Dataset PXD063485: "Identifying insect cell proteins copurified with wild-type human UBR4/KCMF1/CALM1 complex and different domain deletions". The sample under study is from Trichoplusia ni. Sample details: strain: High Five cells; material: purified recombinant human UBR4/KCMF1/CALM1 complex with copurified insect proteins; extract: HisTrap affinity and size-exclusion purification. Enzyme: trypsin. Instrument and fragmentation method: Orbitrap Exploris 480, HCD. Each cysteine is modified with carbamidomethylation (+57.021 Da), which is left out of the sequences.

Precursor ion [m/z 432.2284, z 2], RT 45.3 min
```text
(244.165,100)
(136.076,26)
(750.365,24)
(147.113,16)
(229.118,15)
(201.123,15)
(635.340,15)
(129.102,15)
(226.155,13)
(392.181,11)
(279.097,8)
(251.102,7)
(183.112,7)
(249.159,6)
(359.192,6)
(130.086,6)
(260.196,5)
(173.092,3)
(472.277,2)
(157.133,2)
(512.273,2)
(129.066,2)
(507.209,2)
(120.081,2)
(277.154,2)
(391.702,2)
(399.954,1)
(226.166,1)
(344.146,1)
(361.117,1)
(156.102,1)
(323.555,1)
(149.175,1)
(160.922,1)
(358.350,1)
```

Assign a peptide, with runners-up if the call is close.
IDYIDPK
Estimated confidence: 99%
Other contenders: none

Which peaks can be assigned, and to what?
y2 at 244.165, imm Y at 136.076, y6 at 750.365, y1 at 147.113, b2 at 229.118, a2 at 201.123, y5 at 635.340, y1-H2O at 129.102, y2-H2O at 226.155, b3 at 392.181, int. DY at 279.097, int. DY-CO at 251.102, int. YI-CO at 249.159, y3 at 359.192, y1-NH3 at 130.086, y4 at 472.277, int. DYID at 507.209, int. YI at 277.154

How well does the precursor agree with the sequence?
The calculated m/z equals 432.2291; accordingly, the error equals -1.6 ppm.

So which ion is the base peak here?
At m/z 244.165: y2, corresponding to the last 2 residues (PK), charge 1+.

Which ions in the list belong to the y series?
y1, y2, y3, y4, y5 and y6.